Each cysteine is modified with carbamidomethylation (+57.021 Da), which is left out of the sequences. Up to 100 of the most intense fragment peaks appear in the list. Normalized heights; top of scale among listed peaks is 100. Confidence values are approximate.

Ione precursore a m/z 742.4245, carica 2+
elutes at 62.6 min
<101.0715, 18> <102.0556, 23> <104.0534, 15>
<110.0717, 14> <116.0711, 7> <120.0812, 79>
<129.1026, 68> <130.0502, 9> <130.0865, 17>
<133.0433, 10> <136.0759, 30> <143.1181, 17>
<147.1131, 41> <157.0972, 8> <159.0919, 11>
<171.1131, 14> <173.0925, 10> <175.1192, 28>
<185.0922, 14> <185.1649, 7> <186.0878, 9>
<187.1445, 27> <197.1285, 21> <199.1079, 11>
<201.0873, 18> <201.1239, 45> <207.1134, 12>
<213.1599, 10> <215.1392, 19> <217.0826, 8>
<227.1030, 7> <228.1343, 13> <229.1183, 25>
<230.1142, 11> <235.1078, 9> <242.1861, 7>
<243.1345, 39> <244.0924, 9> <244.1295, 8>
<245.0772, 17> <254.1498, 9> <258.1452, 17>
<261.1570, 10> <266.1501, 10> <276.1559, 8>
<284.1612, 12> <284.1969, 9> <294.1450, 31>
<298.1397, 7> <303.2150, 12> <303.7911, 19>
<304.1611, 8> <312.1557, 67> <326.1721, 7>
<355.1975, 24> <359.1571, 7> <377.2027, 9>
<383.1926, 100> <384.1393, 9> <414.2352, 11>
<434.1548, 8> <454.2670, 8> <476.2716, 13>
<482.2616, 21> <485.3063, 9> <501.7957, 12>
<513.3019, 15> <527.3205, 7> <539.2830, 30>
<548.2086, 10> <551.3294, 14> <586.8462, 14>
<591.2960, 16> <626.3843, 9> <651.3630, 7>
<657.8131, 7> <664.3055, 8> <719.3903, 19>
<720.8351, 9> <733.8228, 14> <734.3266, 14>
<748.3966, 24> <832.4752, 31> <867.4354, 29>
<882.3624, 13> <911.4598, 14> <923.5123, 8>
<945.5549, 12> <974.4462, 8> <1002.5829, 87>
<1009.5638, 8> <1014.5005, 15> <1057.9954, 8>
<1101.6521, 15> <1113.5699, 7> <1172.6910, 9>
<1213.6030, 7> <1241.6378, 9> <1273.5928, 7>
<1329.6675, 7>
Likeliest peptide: [Gln->pyro-Glu]-QTVAVGIIKDVTEK
Confidence: 0.99
Could also be: nothing close
Mods: cyclisation to pyroglutamate on the N-terminus; Elemental formula: C66H114N16O22; Precursor mass error: +3.4 ppm; Intensity explained: 44%; Bonds covered: 11 of 13; Source protein: Elongation factor 1-alpha (LOC116294151, A0A6P8HMH9); Position in protein: 440-453; Measured neutral mass: 1482.834 Da
Matched peaks: 101.07 immonium Q, 102.06 immonium E, 129.10 y1-H2O, 130.09 y1-NH3, 147.11 y1, 185.09 a2, 228.13 internal-AVG, 258.15 y2-H2O, 276.16 y2, 284.16 a3, 284.20 internal-GII, 294.15 b3-H2O, 312.16 b3, 355.20 a4, 377.20 y3, 383.19 b4, 454.27 a5, 476.27 y4, 482.26 b5, 501.80 y9²⁺, 539.28 b6, 551.33 y10²⁺, 586.85 y11²⁺, 591.30 y5, 719.39 y6, 832.48 y7, 945.55 y8, 1002.58 y9, 1101.65 y10, 1172.69 y11

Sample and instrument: The sample was taken from Actinia fragacea. Conditions of this sample: extract: SDT buffer protein extract, trypsin digest. Digestion protease: trypsin. Mass spectrometer: Q Exactive HF. Fragmentation method: HCD.